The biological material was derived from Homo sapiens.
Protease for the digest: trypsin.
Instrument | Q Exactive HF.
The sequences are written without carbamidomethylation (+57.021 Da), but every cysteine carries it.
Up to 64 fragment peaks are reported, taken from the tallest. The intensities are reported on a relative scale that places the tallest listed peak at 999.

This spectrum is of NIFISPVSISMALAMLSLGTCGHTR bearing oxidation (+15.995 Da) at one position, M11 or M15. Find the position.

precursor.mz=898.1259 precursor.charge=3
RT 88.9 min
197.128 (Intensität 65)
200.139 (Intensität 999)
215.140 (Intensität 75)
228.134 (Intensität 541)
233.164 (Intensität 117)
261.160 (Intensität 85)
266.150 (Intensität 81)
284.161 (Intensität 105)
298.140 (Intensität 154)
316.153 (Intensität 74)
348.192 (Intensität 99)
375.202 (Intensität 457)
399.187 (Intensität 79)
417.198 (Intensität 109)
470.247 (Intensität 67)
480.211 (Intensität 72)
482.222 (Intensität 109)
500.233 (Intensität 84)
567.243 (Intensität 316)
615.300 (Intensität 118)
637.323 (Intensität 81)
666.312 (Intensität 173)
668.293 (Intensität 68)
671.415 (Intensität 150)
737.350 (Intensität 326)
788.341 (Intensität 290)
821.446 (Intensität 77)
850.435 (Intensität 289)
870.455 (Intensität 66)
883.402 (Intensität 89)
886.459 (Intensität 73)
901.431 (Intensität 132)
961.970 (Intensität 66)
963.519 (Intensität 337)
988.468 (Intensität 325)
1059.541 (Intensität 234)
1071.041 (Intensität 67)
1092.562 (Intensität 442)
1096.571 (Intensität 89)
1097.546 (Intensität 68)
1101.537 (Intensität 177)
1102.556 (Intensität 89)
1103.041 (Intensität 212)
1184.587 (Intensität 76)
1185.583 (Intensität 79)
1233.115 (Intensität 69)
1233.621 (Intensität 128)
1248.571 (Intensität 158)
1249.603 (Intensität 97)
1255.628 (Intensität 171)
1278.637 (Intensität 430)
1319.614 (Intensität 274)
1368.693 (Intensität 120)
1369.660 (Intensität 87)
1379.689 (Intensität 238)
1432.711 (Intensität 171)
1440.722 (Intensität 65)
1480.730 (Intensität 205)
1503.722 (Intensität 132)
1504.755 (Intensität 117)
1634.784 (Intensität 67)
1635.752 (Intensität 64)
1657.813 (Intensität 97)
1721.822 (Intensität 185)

The signal assigned to y11 at 1248.571, y12 at 1319.614 and y13 at 1432.711 is compatible with M15 and not with M11. Modification site M15, peptide NIFISPVSISMALAM[+15.9949]LSLGTCGHTR.

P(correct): 99%
Ions assigned:
int(PV): 197.128
a2: 200.139
b2: 228.134
int(IF-CO): 233.164
int(IF): 261.160
int(SPV-H2O): 266.150
int(SPV): 284.161
int(FIS): 348.192
b3: 375.202
y4: 470.247
y7: 788.341
y8: 901.431
y9: 988.468
y20^2: 1059.541
y21-CH4SO^2: 1071.041
y10: 1101.537
y21^2: 1103.041
y11-CH4SO: 1184.587
y11-CH4SO+i: 1185.583
y23^2: 1233.115
y23^2+i: 1233.621
y11: 1248.571
y12-CH4SO: 1255.628
y12: 1319.614
y13: 1432.711
y14: 1503.722
y15: 1634.784
y16-CH4SO: 1657.813
y16: 1721.822